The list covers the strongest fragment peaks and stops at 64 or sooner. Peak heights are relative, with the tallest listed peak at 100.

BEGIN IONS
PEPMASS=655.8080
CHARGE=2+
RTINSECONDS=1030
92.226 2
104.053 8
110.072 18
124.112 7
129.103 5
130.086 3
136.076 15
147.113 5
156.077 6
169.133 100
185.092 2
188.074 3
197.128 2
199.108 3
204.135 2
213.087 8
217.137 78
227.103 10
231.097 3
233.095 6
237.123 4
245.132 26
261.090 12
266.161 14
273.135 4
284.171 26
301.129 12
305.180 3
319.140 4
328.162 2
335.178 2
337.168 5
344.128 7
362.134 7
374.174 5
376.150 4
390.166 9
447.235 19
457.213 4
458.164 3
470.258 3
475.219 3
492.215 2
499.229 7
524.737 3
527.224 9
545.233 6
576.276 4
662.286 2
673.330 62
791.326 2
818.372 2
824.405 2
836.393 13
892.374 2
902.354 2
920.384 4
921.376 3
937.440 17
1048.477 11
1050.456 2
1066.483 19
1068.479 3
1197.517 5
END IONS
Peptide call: LMETYPEYHK (confidence 99%)
Modifications: none | Formula: C60H87N13O18S | Calculated monoisotopic mass: 1309.6013 Da | Precursor error: +0.1 ppm | Share of listed intensity explained: 69% | Cleavages seen: 9 of 9 | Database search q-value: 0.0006 | Organism: Drosophila melanogaster
Annotation: M immonium (104.053), H immonium (110.072), y1-H2O (129.103), y1-NH3 (130.086), Y immonium (136.076), y1 (147.113), int. PE-CO (199.108), int. ET-H2O (213.087), a2 (217.137), int. PE (227.103), int. ET (231.097), int. ME-CO (233.095), b2 (245.132), int. ME (261.090), y2-H2O (266.161), int. YH-CO (273.135), y2 (284.171), int. YH (301.129), y5-H2O++ (328.162), y5++ (337.168), b3 (374.174), int. YPE (390.166), y3 (447.235), b4-H2O (457.213), b4 (475.219), y8-H2O++ (524.737), int. PEYH (527.224), y4 (576.276), y5 (673.330), y6 (836.393), y7 (937.440), y8-H2O (1048.477), y8 (1066.483), y9 (1197.517)

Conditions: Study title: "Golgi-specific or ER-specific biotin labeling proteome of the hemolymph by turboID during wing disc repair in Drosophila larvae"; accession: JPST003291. The biological source of the sample is Drosophila melanogaster. The sample: material: larval hemolymph; genotype: fat body Mgat2-V5-TurboID (Golgi-targeted); treatment: wing disc ablation. Digestion: trypsin. Fragmentation was carried out by HCD, with Q Exactive as the instrument.